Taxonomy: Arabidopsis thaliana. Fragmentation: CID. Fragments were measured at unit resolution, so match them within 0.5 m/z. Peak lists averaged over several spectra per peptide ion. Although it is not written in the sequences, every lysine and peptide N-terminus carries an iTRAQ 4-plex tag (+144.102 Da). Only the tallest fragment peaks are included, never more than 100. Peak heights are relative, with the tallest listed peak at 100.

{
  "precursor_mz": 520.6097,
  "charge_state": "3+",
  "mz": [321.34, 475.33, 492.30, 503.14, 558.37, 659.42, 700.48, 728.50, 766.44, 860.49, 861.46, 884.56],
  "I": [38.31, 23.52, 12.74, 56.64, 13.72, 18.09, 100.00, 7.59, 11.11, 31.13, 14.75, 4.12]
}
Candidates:
1. TNPTTSNPEVSIR 0.90
Modified residues: only the fixed ones | Bond coverage: 3 of 12
Ions assigned: 558.37 (b_4), 659.42 (b_5), 700.48 (y_6), 728.50 (b_6-H2O), 860.49 (b_7), 861.46 (b_7 isotope), 884.56 (y_8-NH3)